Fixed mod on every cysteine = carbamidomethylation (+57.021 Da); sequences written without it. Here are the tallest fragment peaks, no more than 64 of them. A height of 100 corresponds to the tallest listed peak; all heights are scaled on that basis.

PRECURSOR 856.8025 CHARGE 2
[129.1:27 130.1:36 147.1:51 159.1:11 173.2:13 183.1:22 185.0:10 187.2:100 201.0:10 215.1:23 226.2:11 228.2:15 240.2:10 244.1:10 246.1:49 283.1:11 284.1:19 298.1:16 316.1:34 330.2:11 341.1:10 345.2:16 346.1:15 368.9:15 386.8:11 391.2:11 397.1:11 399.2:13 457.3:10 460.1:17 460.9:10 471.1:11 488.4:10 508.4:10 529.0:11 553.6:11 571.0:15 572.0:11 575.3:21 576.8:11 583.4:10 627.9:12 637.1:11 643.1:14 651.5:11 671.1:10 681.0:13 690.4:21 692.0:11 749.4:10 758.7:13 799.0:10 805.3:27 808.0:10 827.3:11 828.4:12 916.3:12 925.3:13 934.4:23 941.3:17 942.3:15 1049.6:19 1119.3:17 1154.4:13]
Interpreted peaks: 147.1: y1, 246.1: y2, 345.2: y3, 460.1: y4, 575.3: y5, 690.4: y6, 805.3: y7, 934.4: y8, 215.1: b2, 129.1: y1-H2O, 130.1: y1-NH3, 228.2: y2-H2O, 284.1: b3-H3PO4, 399.2: b4-H3PO4, 925.3: b8-H3PO4, 187.2: a2, 808.0: precursor-H3PO4 2+
Possible identities: {"TLS[Phospho]DS[Phospho]DEDDDDVVK": "95%"}
Mods: phosphorylation on S3 and phosphorylation on S5
Calculated mass: 1711.5751 Da
Matched intensity: 45%
Bonds covered: 9 of 13
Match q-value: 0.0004
Order taken from the database: T1-L2, S3-D6

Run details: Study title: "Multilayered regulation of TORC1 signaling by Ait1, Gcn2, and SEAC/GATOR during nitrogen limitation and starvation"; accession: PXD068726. The sample was sourced from Saccharomyces cerevisiae. The digesting enzyme was trypsin. Data were collected on Orbitrap Fusion Lumos. Fragment tolerance: 0.5 m/z.